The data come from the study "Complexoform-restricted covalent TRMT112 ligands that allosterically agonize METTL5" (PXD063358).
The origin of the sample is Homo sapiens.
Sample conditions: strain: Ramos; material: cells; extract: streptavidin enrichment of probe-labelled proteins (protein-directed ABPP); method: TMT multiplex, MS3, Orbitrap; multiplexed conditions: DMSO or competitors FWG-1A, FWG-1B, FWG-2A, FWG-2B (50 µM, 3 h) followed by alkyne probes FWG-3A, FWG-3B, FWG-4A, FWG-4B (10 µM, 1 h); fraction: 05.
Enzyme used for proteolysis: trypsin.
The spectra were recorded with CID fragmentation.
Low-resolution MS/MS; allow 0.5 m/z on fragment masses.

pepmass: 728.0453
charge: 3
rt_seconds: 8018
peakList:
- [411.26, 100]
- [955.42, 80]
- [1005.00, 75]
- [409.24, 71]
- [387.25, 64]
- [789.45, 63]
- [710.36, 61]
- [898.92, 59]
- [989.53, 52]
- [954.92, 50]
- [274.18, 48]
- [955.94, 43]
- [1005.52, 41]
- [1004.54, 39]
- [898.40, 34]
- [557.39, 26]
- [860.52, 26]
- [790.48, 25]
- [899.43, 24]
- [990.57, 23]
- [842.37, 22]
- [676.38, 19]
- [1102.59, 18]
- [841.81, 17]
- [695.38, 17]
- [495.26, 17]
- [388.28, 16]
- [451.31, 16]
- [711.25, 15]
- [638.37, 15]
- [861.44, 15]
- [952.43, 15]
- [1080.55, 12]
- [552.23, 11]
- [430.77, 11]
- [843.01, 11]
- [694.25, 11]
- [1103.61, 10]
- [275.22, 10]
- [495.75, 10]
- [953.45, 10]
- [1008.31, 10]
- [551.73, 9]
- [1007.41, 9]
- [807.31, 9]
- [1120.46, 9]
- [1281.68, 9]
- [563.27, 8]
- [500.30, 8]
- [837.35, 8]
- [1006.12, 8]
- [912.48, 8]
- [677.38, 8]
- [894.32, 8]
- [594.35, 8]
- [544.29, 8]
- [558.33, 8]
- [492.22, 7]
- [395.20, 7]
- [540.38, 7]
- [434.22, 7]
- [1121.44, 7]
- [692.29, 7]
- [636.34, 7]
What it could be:
#1 [TMTpro]-EELIAELQDC[Trioxidation]EGLIVR - high, 85%
Modifications: a TMTpro tag on the N-terminus and trioxidation on C10
Elemental formula: C86[13C]7H157N21[15N]2O34S
Monoisotopic mass: 2181.1160 Da
Mass error: -0.9 ppm
Explained intensity: 50%
Precursor neutral mass: 2181.114 Da
Order taken from the database: C10-E11
Peak labels:
y2	274.18
y3	387.25
y4	500.30
y5	557.39
y7	837.35
y8	952.43
y9	1080.55
b1	434.22
b2	563.27
b3	676.38
b4	789.45
b4²⁺	395.20
b5	860.52
b5²⁺	430.77
b6	989.53
b7	1102.59
b12²⁺	841.81
b13²⁺	898.92
b14²⁺	955.42
b15²⁺	1005.00
y5-NH3	540.38
y3 13C	388.28
y5 13C	558.33
b3 13C	677.38
b4 13C	790.48
b5 13C	861.44
y8 13C	953.45
b6 13C	990.57
b7 13C	1103.61